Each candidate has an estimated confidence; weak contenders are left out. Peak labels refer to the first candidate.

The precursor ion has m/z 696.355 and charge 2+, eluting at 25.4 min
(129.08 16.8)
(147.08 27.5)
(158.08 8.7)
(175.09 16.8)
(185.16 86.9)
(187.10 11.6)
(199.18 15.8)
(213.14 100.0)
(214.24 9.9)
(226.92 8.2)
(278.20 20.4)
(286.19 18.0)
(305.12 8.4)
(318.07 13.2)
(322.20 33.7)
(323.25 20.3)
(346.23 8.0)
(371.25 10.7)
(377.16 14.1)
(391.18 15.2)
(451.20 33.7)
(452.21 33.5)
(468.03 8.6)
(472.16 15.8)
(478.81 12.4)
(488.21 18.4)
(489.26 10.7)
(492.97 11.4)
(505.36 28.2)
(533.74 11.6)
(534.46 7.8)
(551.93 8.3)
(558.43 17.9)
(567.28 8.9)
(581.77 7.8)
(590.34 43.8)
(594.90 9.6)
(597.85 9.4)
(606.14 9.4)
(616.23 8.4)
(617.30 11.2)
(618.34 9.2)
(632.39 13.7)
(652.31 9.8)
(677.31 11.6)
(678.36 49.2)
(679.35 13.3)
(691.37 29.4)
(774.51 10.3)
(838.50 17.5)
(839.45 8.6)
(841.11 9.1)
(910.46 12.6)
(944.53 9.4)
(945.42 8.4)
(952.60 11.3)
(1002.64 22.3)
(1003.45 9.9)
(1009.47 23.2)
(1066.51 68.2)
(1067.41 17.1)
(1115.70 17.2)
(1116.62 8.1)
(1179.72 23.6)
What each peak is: 147.08: y1; 278.20: y2; 377.16: y3; 505.36: y5; 691.37: y7; 346.23: y7++; 838.50: y8; 952.60: y9; 1009.47: y10; 1066.51: y11; 533.74: y11++; 1179.72: y12; 590.34: y12++; 213.14: b2; 944.53: b10; 129.08: y1-H2O; 617.30: y6-NH3; 185.16: a2; 839.45: y8 iso1; 1067.41: y11 iso1
First choice: VLLGGNM[+15.9949]GEGAVMK, 0.99
PTMs: oxidation on M7
Formula: C58H102N16O19S2
Calculated mass: 1390.6949 Da
Bonds covered: 11 of 13
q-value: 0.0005
Source protein: MTH1175-like domain family protein (DVU_0241, Q72FH2)
Protein positions: 63-76
Precursor neutral mass: 1390.695 Da

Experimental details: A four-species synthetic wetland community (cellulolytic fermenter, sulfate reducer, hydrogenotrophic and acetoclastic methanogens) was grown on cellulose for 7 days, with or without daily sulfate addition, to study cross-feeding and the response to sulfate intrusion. Experimental condition: organism: Ruminiclostridium cellulolyticum + Desulfovibrio vulgaris + Methanospirillum hungatei + Methanosaeta concilii; strain: H10 + Hildenborough + JF-1 + GP6; material: cells (quad-culture cell pellet); medium: modified VM medium with 10 g/L cellulose. Digestion: trypsin. Instrument used: LTQ Orbitrap Elite. Fragmentation used: HCD. Fragment masses are of low resolution, good to about 0.5 m/z.